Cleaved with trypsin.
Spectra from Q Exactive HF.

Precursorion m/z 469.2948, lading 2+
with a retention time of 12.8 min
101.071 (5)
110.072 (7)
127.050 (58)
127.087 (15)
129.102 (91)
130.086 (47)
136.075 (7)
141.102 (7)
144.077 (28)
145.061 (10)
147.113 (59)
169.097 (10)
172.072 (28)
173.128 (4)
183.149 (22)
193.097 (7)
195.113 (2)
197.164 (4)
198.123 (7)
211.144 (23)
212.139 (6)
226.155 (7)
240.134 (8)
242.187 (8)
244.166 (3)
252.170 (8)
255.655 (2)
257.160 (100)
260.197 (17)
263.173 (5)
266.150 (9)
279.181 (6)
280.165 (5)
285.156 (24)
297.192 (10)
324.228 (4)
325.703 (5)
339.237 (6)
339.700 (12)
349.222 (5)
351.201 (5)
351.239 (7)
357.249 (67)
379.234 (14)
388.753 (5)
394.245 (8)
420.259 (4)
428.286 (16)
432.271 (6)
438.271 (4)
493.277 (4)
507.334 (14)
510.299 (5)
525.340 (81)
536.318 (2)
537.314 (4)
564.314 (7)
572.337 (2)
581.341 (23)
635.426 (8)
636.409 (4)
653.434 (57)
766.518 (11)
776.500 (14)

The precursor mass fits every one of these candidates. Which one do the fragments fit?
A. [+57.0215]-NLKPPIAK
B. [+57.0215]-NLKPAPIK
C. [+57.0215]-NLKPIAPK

Option B, [+57.0215]-NLKPAPIK.

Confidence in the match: 0.90
Marked peaks: 129.102 = y1-H2O+, 130.086 = y1-NH3+, 141.102 = internal PA-CO, 144.077 = a1+, 147.113 = y1+, 169.097 = internal PA, 172.072 = b1+, 183.149 = internal PI-CO, 211.144 = internal PI, 226.155 = internal KP, 242.187 = y2-H2O+, 255.655 = b4++, 257.160 = a2+, 260.197 = y2+, 263.173 = y5++, 266.150 = internal PAP, 285.156 = b2+, 297.192 = internal KPA, 339.237 = y3-H2O+, 339.700 = b6++, 357.249 = y3+, 379.234 = internal PAPI, 394.245 = internal KPAP, 428.286 = y4+, 493.277 = b4-NH3+, 510.299 = b4+, 525.340 = y5+, 564.314 = b5-NH3+, 581.341 = b5+, 636.409 = y6-NH3+, 653.434 = y6+, 766.518 = y7+